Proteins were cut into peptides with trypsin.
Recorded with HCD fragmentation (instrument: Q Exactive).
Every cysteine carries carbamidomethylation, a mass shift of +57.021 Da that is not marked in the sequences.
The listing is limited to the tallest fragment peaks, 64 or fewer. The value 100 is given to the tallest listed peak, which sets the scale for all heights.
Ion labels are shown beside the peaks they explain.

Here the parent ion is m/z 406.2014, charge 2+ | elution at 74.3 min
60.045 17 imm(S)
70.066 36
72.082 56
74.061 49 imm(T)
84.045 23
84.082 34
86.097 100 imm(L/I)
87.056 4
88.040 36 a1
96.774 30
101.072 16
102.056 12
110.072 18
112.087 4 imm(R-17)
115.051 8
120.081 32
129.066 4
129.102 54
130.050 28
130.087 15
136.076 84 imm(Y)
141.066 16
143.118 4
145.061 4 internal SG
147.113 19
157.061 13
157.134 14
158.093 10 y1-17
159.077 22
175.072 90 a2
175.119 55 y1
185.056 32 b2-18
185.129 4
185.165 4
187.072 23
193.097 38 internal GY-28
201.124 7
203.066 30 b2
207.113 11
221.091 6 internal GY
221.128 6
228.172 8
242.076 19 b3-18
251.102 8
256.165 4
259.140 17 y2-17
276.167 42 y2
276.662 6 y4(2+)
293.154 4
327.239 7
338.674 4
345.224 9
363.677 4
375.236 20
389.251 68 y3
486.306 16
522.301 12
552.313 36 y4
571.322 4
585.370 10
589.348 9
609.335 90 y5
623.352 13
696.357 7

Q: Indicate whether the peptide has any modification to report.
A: None.

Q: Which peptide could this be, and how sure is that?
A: DSGYLTR
Certainty: 99%
Lower-ranked matches: none

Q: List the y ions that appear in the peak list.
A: y1, y2, y3, y4 and y5.

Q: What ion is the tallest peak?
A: m/z 86.097 is identified as imm(L/I), representing the immonium ion of leucine or isoleucine.

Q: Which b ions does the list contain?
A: b2.

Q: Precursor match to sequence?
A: Error +1.3 ppm vs. calculated m/z 406.2009.